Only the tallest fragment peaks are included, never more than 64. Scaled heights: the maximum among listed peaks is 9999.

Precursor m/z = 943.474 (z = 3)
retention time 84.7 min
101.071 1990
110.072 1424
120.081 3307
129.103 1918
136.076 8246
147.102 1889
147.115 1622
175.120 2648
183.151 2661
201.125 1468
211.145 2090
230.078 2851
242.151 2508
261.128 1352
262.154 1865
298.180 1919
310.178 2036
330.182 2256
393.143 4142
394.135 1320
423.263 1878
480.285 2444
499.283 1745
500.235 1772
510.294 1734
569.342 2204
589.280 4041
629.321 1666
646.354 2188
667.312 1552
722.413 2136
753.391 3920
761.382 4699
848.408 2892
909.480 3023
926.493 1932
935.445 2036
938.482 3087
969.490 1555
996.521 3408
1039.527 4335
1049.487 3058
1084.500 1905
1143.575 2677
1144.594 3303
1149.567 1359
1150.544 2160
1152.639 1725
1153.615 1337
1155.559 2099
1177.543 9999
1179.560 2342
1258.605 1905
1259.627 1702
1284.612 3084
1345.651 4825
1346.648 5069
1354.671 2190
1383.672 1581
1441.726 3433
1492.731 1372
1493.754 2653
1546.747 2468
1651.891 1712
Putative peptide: RGVWFDSSNQPLSSDLTSEIEGLYK (prob. 90%)
Modifications: none
Calculated monoisotopic mass: 2827.3665 Da
Matched intensity: 50%
Cleavages seen: 18 of 24
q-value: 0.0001
Organism: Saccharomyces cerevisiae
Observed mass: 2827.400 Da
Stretches of unproven order: R1-V3, P11-L12, S14-D15, S18-E19, I20-E21
Peak identities: 101.071 [Imm-Q], 120.081 [Imm-F], 129.103 [y(1)-H2O], 136.076 [Imm-Y], 147.115 [y(1)], 183.151 [PL-CO internal], 201.125 [LS internal], 211.145 [PL internal], 298.180 [PLS internal], 310.178 [y(2)], 423.263 [y(3)], 480.285 [y(4)], 499.283 [b(4)], 500.235 [PLSSD internal], 589.280 [b(10)++], 629.321 [b(5)-NH3], 646.354 [b(5)], 722.413 [y(6)], 761.382 [b(6)], 848.408 [b(7)], 935.445 [b(8)], 938.482 [y(8)], 1039.527 [y(9)], 1049.487 [b(9)], 1152.639 [y(10)], 1177.543 [b(10)], 1258.605 [y(22)++], 1354.671 [y(12)], 1441.726 [y(13)]

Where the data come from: The sample was taken from Saccharomyces cerevisiae. Sample details: material: mitochondria; genotype: fmp40 deletion; method: Orbitrap Exploris 480, DDA positive mode. Protease used: trypsin. The fragments were produced by HCD.